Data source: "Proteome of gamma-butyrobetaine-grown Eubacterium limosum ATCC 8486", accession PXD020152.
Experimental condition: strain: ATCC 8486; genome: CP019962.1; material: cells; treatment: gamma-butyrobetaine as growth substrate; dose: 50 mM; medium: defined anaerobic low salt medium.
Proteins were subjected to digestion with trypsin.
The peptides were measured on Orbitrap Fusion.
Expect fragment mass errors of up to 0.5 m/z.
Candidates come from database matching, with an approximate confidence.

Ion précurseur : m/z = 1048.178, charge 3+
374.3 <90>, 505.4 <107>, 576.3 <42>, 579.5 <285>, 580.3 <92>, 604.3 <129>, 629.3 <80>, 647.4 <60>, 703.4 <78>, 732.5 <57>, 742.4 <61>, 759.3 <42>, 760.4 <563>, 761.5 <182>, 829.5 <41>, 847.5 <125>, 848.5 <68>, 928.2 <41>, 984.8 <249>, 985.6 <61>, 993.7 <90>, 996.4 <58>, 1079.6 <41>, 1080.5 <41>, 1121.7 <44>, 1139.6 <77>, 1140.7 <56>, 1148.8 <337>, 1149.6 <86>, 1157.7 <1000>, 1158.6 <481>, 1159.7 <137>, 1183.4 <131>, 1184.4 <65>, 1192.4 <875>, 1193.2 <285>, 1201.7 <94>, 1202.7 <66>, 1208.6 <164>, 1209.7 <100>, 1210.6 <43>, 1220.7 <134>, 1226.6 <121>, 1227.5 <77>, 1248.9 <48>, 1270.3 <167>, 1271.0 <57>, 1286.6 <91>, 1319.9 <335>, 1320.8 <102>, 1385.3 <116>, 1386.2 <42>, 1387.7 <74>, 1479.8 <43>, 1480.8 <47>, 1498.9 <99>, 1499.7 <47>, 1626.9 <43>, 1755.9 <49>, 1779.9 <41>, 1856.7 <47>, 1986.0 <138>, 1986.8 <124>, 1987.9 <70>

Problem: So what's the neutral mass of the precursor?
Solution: 3141.512 Da, the result of (m/z minus 1.00728) times 3.

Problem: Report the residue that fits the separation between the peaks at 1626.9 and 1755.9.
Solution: The two peaks differ by 129.0; this matches glutamate (E), residue mass 129.0.

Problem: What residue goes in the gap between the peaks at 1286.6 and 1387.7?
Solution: The gap equals 101.1 and corresponds to threonine (T), which has a residue mass of 101.0.

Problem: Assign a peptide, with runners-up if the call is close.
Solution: EEGLFAISPSGIDYFETEPEDIVVMNLK
ID confidence: 99%

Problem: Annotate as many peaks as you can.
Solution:
374.3 → y(3)
505.4 → y(4)
604.3 → y(5)
703.4 → y(6)
1157.7 → y(10)
579.5 → y(10)²⁺
1286.6 → y(11)
1387.7 → y(12)
1148.8 → y(20)²⁺
1192.4 → y(21)²⁺
1248.9 → y(22)²⁺
576.3 → b(5)
647.4 → b(6)
760.4 → b(7)
847.5 → b(8)
1201.7 → b(12)
1479.8 → b(14)
1626.9 → b(15)
1755.9 → b(16)
1986.0 → b(18)
993.7 → b(18)²⁺
1220.7 → b(22)²⁺
1270.3 → b(23)²⁺
1319.9 → b(24)²⁺
1385.3 → b(25)²⁺
629.3 → b(6)-H2O
742.4 → b(7)-H2O
829.5 → b(8)-H2O
732.5 → a(7)
761.5 → b(7) M+1
848.5 → b(8) M+1
1158.6 → y(10) M+1
1202.7 → b(12) M+1
1480.8 → b(14) M+1
1986.8 → b(18) M+1

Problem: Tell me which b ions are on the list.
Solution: b5, b6, b7, b8, b12, b14, b15, b16, b18, b22, b23, b24 and b25.

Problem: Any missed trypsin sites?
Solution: No, none.

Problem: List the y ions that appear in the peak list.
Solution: y3, y4, y5, y6, y10, y11, y12, y20, y21 and y22.

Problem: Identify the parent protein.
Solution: Fuculose phosphate aldolase (B2M23_01225, A0AAC9QRC3), residues 36 to 63.